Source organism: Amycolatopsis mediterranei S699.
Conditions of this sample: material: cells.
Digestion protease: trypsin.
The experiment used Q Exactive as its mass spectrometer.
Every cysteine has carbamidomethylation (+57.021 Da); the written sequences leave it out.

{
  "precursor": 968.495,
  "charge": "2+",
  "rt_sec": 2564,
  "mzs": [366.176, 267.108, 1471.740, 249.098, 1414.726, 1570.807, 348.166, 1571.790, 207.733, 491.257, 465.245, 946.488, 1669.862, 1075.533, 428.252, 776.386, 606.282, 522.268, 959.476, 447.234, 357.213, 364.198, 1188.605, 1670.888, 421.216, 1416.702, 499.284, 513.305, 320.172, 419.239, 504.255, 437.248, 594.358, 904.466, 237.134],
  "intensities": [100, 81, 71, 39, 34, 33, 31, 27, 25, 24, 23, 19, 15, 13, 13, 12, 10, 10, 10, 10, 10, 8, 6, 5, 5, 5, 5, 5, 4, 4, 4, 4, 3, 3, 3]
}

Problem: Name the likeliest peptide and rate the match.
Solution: EHVVGPELEGLGIDTSGAR
ID confidence: 99%

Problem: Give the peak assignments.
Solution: internal-HV 237.134, b2-H2O 249.098, b2 267.108, b3-H2O 348.166, b3 366.176, a4 437.248, b4-H2O 447.234, b4 465.245, y5 491.257, b5-H2O 504.255, b5 522.268, y6 606.282, y8 776.386, y10 946.488, parent-H2O 2+ 959.476, y11 1075.533, y12 1188.605, y14 1414.726, y15 1471.740, y16 1570.807, y17 1669.862